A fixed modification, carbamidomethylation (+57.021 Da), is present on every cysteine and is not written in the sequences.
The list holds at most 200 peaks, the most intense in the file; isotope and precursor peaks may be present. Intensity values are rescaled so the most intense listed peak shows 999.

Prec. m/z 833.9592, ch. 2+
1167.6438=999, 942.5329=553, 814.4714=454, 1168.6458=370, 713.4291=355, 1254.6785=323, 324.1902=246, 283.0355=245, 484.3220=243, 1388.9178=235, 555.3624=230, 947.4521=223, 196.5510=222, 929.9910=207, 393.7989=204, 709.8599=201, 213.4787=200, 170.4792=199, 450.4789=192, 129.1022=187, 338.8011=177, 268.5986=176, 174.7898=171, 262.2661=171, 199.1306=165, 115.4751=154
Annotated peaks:
y4	484.3220
y5	555.3624
y7	713.4291
y8	814.4714
y9	942.5329
y11	1167.6438
y12	1254.6785
b3-H2O	324.1902
y11 iso1	1168.6458
First choice: EVLASPQQTASAPVLR (confidence 0.90)
Mods: none; Precursor error: -0.7 ppm; Explained intensity: 53%; Bond coverage: 7 of 15; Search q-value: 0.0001; Taxon: Sparus aurata

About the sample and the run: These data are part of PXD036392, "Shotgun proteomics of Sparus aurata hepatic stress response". Species: Sparus aurata. The proteins underwent trypsin digestion. Instrument of acquisition: Q Exactive.